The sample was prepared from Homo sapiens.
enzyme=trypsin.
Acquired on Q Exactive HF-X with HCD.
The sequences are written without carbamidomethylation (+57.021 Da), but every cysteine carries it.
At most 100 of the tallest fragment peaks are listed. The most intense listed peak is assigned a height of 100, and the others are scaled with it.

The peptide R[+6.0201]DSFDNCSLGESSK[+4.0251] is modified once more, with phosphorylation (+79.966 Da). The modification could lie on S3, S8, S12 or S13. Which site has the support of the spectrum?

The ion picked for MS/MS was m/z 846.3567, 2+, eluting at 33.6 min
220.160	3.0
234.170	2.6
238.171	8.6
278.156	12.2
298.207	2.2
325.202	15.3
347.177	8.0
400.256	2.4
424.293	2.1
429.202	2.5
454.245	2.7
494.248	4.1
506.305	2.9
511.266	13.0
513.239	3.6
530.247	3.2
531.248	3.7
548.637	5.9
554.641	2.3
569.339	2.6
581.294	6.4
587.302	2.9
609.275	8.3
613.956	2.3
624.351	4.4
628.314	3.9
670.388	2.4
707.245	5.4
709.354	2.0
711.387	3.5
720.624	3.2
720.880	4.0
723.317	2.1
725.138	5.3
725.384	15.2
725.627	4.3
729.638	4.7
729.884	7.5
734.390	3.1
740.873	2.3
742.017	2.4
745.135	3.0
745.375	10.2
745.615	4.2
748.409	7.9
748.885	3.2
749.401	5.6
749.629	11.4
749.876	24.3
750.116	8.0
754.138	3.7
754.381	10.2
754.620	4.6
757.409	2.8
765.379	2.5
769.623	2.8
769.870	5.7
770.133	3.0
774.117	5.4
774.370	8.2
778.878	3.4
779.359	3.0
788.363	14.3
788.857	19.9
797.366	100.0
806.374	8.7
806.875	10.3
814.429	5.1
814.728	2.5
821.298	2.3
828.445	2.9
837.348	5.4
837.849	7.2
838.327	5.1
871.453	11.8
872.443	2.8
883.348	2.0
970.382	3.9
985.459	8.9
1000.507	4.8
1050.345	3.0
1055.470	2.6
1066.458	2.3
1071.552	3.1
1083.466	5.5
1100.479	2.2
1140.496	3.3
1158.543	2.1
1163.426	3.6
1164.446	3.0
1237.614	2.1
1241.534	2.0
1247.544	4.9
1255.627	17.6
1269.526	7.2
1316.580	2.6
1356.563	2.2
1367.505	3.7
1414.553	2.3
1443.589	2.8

R[+6.0201]DS[+79.9663]FDNCSLGESSK[+4.0251], modified at S3. Take b5 at 707.245, y9 at 985.459 and y11 at 1247.544: this evidence fits S3 and not S8. Putting the modification on S3 matches y3 at 325.202, y5 at 511.266 and y9 at 985.459; putting it on S12 does not. The signal assigned to y3 at 325.202, y5 at 511.266 and y9 at 985.459 is compatible with S3 and not with S13.

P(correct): 0.99
Identified fragments:
220.16 y2-H2O
238.17 y2
278.16 b2
325.20 y3
347.18 b3-H3PO4
454.25 y4
494.25 b4-H3PO4
511.27 y5
609.28 b5-H3PO4
624.35 y6
707.25 b5
711.39 y7
723.32 b6-H3PO4
797.37 precursor-H3PO4++
821.30 b6
837.35 precursor-H2O++
837.85 precursor-NH3++
883.35 b7-H3PO4
970.38 b8-H3PO4
985.46 y9
1050.35 b8-H2O
1083.47 b9-H3PO4
1100.48 y10
1140.50 b10-H3PO4
1163.43 b9-H2O
1247.54 y11
1269.53 b11-H3PO4
1316.58 y12-H3PO4
1356.56 b12-H3PO4
1367.51 b11
1414.55 y12
1443.59 b13-H3PO4